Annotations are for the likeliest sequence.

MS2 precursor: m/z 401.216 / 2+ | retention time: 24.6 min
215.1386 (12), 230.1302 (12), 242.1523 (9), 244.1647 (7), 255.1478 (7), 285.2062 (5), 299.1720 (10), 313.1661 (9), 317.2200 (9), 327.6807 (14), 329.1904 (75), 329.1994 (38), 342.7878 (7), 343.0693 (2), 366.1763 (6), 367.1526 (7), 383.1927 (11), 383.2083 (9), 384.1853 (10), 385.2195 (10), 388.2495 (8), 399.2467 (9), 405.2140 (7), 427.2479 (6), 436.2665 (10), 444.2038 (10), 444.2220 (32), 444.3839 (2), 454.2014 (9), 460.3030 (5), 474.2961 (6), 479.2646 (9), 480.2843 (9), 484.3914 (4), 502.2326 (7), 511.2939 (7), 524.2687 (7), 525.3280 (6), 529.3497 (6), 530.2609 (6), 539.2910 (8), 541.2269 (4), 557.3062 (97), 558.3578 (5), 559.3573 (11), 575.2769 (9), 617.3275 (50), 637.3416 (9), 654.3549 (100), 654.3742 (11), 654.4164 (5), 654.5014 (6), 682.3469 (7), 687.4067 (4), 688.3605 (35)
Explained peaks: 255.1478 is y2-NH3; 327.6807 is y6²⁺; 329.1904 is y3; 383.1927 is int(PIDG); 444.2220 is y4; 530.2609 is b5; 539.2910 is y5-H2O; 557.3062 is y5; 637.3416 is y6-NH3; 654.3549 is y6
Proposed sequence: FPIDGPR
ID confidence: 99%
Competing matches: none in contention
Monoisotopic mass: 800.4181 Da
Matched intensity: 45%
Source protein: Phosphoribosylformylglycinamidine synthase subunit PurL (purL, Q9A5F0)
Protein positions: 65-71
Stretches of unproven order: P6-R7

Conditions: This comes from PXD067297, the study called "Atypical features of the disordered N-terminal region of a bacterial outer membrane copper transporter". Species of origin: Caulobacter vibrioides NA1000. Sample details: strain: NA1000; medium: PYE. The protease used was trypsin. The mass spectrometer used for acquisition was timsTOF Pro.